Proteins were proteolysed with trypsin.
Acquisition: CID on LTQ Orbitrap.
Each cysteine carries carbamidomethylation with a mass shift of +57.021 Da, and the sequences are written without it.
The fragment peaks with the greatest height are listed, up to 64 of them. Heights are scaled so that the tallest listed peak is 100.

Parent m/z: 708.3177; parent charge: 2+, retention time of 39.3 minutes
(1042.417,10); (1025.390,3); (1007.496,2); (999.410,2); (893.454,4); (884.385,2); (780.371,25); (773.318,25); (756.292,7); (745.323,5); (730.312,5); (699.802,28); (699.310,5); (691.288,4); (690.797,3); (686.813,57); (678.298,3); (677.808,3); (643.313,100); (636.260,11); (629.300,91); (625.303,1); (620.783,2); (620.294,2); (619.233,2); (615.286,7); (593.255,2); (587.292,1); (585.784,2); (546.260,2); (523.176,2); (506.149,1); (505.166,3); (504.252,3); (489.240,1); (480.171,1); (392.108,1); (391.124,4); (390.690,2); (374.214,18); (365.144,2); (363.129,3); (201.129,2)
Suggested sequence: (carb)-DSYNLHPGDAQR, speculative
Measured neutral mass: 1414.621 Da
Peak assignments: y3 374.214 | y4 489.240 | y5 546.260 | y6 643.313 | y7 780.371 | y7 2+ 390.690 | y8 893.454 | y9 1007.496 | y9 2+ 504.252 | y10 2+ 585.784 | y11 2+ 629.300 | b4 523.176 | b5 636.260 | b6 773.318 | b9 1042.417 | y6-H2O 625.303 | y11-H2O 2+ 620.294 | y11-NH3 2+ 620.783 | b3-H2O 391.124 | b4-H2O 505.166 | b4-NH3 506.149 | b5-NH3 619.233 | b6-NH3 756.292 | b9-NH3 1025.390 | a6 745.323 | precursor-H2O 2+ 699.310 | precursor-NH3 2+ 699.802 | SYN internal 365.144